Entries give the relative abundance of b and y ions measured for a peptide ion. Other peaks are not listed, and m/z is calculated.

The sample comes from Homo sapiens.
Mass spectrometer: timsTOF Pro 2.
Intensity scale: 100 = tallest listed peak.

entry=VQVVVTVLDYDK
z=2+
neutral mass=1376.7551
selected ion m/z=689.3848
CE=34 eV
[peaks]
"952.499","100" (y8)
"327.203","78" (b3)
"1150.635","70" (y10)
"525.340","68" (b5)
"853.430","66" (y7)
"1051.567","50" (y9)
"540.230","41" (y4)
"426.271","38" (b4)
"425.203","36" (y3)
"228.134","31" (b2)
"752.383","30" (y6)
"653.314","29" (y5)
"838.540","28" (b8)
"626.387","23" (b6)
"262.140","17" (y2)
"953.567","10" (b9)
$$$$

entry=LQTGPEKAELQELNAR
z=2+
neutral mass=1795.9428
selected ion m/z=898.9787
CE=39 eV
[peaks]
"1043.548","100" (y9)
"473.283","80" (y4)
"972.511","78" (y8)
"730.384","76" (y6)
"754.409","76" (b7)
"825.446","74" (b8)
"1324.674","74" (b12)
"1555.807","19" (y14)
$$$$

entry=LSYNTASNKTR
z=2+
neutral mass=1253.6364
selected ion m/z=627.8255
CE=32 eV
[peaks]
"605.337","100" (y5)
"891.464","72" (y8)
"777.421","72" (y7)
"676.374","67" (y6)
"650.314","67" (b6)
"1054.528","52" (y9)
"1080.532","44" (b10)
"478.230","43" (b4)
"579.277","43" (b5)
"404.262","34" (y3)
"518.305","33" (y4)
"1141.560","10" (y10)
$$$$

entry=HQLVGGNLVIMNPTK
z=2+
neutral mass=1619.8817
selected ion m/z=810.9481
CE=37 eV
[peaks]
"345.213","100" (y3)
"478.277","84" (b4)
"535.299","82" (b5)
"266.125","79" (b2)
"918.516","79" (b9)
"819.447","50" (b8)
"379.209","48" (b3)
"706.363","47" (b7)
"703.381","45" (y6)
"915.533","44" (y8)
"1086.598","44" (y10)
"1031.600","41" (b10)
"1355.771","41" (y13)
"1162.640","40" (b11)
"590.297","31" (y5)
"802.449","29" (y7)
"1143.619","29" (y11)
"592.320","21" (b6)
"1276.683","11" (b12)
"1242.688","9" (y12)
$$$$

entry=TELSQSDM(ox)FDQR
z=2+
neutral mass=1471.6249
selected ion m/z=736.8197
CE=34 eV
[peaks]
"914.367","100" (y7)
"712.308","58" (y5)
"231.098","55" (b2)
"431.214","43" (b4)
"1042.426","42" (y8)
"1129.458","32" (y9)
"827.335","31" (y6)
"565.273","29" (y4)
"418.204","26" (y3)
"559.272","22" (b5)
"1170.462","22" (b10)
"303.178","21" (y2)
"1242.542","19" (y10)
"761.331","17" (b7)
"344.182","14" (b3)
$$$$

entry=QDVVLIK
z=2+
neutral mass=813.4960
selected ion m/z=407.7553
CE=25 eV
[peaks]
"373.281","100" (y3)
"472.349","50" (y4)
"571.418","38" (y5)
"260.197","28" (y2)
"686.445","26" (y6)
"244.093","20" (b2)
"442.230","18" (b4)
"343.161","17" (b3)
"668.398","17" (b6)
"555.314","7" (b5)
$$$$

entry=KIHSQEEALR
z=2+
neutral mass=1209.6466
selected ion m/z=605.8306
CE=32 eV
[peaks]
"488.283","100" (y4)
"832.416","87" (y7)
"1036.542","64" (b9)
"379.245","57" (b3)
"617.325","53" (y5)
"1082.559","53" (y9)
"969.475","46" (y8)
"745.384","44" (y6)
"723.378","24" (b6)
"852.421","21" (b7)
"359.240","11" (y3)
$$$$

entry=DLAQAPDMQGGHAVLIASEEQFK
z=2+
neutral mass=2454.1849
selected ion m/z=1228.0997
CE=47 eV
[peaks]
"838.394","100" (y7)
"596.304","90" (b6)
"499.251","84" (b5)
"1371.727","56" (y12)
"767.357","53" (y6)
"1617.805","51" (b16)
"951.478","26" (y8)
"1234.668","12" (y11)
$$$$

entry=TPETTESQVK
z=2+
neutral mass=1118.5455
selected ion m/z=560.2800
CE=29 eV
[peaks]
"199.108","100" (b2)
"246.181","94" (y2)
"328.150","86" (b3)
"746.320","83" (b7)
"792.410","77" (y7)
"659.288","53" (b6)
"921.452","42" (y8)
"530.246","36" (b5)
"1018.505","36" (y9)
"691.362","26" (y6)
$$$$

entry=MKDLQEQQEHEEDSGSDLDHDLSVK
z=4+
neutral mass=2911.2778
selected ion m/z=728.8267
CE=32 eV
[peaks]
"698.812","100" (b11^2)
"891.892","84" (y16^2)
"634.290","78" (b10^2)
"565.761","66" (b9^2)
"260.143","65" (b2)
"993.903","57" (b17^2)
"1001.472","54" (b8)
"745.355","50" (b6)
"956.414","49" (y17^2)
"446.297","28" (y4)
"813.410","26" (y7)
"561.324","23" (y5)
"1130.515","22" (b9)
$$$$

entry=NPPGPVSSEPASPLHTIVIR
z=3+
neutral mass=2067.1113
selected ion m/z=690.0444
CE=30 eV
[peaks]
"929.015","100" (y18^2)
"288.203","81" (y2)
"602.364","78" (y11^2)
"474.803","70" (y8^2)
"880.489","70" (y17^2)
"753.917","69" (y14^2)
"977.541","66" (y19^2)
"601.403","65" (y5)
"309.156","53" (b3)
"738.462","38" (y6)
"948.599","15" (y8)
"710.401","14" (y13^2)
$$$$

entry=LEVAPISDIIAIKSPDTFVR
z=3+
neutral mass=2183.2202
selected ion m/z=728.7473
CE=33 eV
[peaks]
"886.501","100" (y16^2)
"922.020","91" (y17^2)
"413.239","78" (b4)
"531.801","73" (y9^2)
"411.211","71" (y7^2)
"342.202","60" (b3)
"243.134","56" (b2)
"971.554","49" (y18^2)
"737.917","47" (y13^2)
"680.403","45" (y12^2)
"623.376","41" (b6)
"781.433","39" (y14^2)
"623.861","38" (y11^2)
"510.292","32" (b5)
"734.383","31" (y6)
"1036.075","31" (y19^2)
"837.975","26" (y15^2)
"1005.562","24" (b19^2)
"1133.631","22" (y10)
"567.319","20" (y10^2)
"522.303","20" (y4)
"1246.715","20" (y11)
"1062.594","15" (y9)
"710.408","14" (b7)
"821.415","7" (y7)
"949.510","7" (y8)
"1674.943","7" (y15)
$$$$

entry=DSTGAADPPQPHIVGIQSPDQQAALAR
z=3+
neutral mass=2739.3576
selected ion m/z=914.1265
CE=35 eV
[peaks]
"618.237","100" (b7)
"886.434","59" (b18^2)
"965.019","51" (y18^2)
"503.210","46" (b6)
"722.347","46" (b15^2)
"715.289","32" (b8)
"1119.585","23" (y21^2)
"1056.543","13" (y10)
"1155.104","12" (y22^2)
$$$$